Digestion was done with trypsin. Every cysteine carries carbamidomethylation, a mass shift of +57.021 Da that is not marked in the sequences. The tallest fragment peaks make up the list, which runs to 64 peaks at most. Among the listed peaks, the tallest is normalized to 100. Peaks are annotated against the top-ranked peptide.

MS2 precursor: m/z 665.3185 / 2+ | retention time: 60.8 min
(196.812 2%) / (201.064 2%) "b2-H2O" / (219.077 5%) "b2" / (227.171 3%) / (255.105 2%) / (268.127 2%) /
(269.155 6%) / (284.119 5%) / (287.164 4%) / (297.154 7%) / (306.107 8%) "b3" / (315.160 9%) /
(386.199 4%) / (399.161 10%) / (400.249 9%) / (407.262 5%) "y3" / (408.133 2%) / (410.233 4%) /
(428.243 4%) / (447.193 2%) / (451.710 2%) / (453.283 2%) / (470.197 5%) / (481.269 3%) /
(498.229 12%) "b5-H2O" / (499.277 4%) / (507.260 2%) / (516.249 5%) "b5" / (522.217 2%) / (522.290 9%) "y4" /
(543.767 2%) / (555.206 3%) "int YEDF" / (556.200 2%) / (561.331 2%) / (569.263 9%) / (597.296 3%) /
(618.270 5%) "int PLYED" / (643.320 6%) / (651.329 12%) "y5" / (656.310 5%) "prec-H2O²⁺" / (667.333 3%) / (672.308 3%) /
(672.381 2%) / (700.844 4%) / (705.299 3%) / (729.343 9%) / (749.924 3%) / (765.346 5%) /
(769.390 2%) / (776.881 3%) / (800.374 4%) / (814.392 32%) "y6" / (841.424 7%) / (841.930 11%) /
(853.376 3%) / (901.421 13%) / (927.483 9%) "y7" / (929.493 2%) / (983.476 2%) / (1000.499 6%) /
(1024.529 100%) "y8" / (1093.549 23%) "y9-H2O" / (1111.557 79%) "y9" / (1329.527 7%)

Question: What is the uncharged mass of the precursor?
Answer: Applying (m/z − 1.00728) × 2 yields 1328.622 Da.

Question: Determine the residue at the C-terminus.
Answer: Lysine (K).

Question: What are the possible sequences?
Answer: {"SMSPLYEDFIK": 0.99}

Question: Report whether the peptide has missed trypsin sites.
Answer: No missed sites.

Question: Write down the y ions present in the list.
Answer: y3, y4, y5, y6, y7, y8 and y9.